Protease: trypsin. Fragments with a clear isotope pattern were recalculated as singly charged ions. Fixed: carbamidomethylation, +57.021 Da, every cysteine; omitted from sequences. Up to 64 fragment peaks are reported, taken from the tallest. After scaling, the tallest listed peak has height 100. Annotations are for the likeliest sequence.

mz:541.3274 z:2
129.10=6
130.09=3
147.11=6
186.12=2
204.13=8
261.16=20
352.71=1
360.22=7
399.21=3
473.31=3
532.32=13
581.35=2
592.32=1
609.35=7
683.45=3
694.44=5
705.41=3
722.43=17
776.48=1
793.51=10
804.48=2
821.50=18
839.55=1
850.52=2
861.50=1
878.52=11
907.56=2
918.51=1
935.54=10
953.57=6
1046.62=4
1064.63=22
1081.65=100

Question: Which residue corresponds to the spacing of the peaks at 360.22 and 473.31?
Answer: For a gap of 113.09, the match is leucine or isoleucine (L/I), with residue mass 113.08.

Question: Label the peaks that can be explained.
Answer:
- y1, 147.11
- y2, 204.13
- y3, 261.16
- y4, 360.22
- y5, 473.31
- y7, 683.45
- y8, 839.55
- b3, 399.21
- b5, 609.35
- b6, 722.43
- b7, 821.50
- b8, 878.52
- b9, 935.54
- y1-H2O, 129.10
- y1-NH3, 130.09
- y2-H2O, 186.12
- b5-NH3, 592.32
- b6-NH3, 705.41
- b6-H2O++, 352.71
- b7-NH3, 804.48
- b8-NH3, 861.50
- b9-NH3, 918.51
- a5, 581.35
- a6, 694.44
- a7, 793.51
- p-H2O++, 532.32
- p, 1081.65

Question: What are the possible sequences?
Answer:
- QNRPILVGGK | 99%